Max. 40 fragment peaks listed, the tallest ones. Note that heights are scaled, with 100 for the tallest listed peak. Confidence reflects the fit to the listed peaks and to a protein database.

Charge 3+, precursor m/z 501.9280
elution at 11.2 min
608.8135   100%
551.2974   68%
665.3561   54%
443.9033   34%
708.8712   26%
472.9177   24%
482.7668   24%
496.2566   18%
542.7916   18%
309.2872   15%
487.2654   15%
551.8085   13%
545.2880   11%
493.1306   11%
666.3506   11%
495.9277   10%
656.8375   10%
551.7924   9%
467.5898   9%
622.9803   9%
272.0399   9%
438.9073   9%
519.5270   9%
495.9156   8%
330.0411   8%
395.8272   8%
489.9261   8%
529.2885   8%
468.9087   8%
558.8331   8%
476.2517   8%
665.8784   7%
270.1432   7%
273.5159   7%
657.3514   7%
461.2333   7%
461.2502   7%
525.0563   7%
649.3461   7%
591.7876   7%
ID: SSLDHTSIRRGFQ - probable, 90%
PTMs: none
Calculated monoisotopic mass: 1502.7590 Da
Precursor mass error: +2.1 ppm
Peak identities: b3-H2O 270.1432; y11+++ 443.9033; y12+++ 472.9177; y8++ 482.7668; precursor-H2O+++ 495.9277; precursor-NH3+++ 496.2566; y9-NH3++ 542.7916; y9++ 551.2974; y10++ 608.8135; y11-NH3++ 656.8375; y11++ 665.3561; y12++ 708.8712

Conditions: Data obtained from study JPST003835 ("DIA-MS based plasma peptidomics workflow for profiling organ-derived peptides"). Organism: Mus musculus. The sample: material: kidney; extract: endogenous peptide extract. No protease digestion was performed before the peptides were measured. The experiment used timsTOF HT as its mass spectrometer.